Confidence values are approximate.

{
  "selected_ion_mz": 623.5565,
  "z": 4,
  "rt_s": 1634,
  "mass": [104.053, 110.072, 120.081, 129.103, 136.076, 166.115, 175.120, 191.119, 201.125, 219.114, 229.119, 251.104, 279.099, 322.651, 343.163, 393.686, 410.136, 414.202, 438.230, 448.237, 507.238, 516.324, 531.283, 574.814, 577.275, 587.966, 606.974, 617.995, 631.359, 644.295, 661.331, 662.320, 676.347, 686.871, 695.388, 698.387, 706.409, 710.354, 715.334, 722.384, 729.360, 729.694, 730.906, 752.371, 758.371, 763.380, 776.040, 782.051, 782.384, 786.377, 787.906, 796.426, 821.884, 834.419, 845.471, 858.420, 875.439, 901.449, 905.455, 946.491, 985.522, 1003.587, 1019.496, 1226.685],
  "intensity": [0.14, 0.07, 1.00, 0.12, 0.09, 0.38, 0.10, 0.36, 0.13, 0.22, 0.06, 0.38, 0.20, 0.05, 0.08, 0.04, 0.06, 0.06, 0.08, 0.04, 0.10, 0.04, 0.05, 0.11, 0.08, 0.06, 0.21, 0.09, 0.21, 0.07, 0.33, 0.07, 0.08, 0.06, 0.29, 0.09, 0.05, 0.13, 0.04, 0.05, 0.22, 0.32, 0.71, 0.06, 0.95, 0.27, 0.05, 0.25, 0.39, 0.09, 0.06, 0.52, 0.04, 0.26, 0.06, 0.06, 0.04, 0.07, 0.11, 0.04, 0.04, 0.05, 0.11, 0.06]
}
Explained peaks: y1+ +R 175.120, y2++ +R 166.115, y7++ 438.230, y8+ +A 946.491, y16+++ 587.966, y17+++ +G 606.974, y18+++ +Y 661.331, y19+++ +F 710.354, y20+++ +G 729.360, y21+++ +S 758.371, y22+++ +A 782.051, b2+ +FA 219.114, y7-NH3+ 858.420, y17-NH3++ 901.449, a2+ 191.119, F immonium 120.081, Y immonium 136.076, y20+++ M+1 729.694, y22+++ M+1 782.384
Call: FASGFYGPFREAAGSAPQFGDRR
Match confidence: almost certain, 99%
Other contenders: nothing close
Theoretical neutral mass: 2490.1829 Da | Precursor mass error: +5.6 ppm | Matched intensity: 49% | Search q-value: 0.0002 | From protein: Delta-aminolevulinic acid dehydratase (DEACI_2420, A0A8S0WGB8) | Protein positions: 195-217 | Protein's organism: Acididesulfobacillus acetoxydans | Precursor neutral mass: 2490.197 Da
Probably mixed in: DLNAASVEAAMR/2 at m/z 624.31, with b2+ 229.119, b3+ 343.163, b4+ 414.202, y4+ 448.237, y5+ 577.275, y6+ 676.347, y7+ 763.380, y8+ 834.419, y9+ 905.455, y10+ 1019.496

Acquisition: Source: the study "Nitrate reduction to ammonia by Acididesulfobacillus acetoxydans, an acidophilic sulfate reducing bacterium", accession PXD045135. Sample source (organism): Acididesulfobacillus acetoxydans. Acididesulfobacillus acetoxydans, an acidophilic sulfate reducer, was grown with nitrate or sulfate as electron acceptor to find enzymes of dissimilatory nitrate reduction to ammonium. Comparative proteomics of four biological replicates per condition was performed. Sample conditions: strain: DSM 29876; material: cells; medium: anoxic basal medium with glycerol and yeast extract; time: mid-exponential phase; treatment: sulfate as electron acceptor (20 mM sulfate). Proteins were subjected to digestion with trypsin. The spectra come from Orbitrap Exploris 480, and fragmentation was by HCD.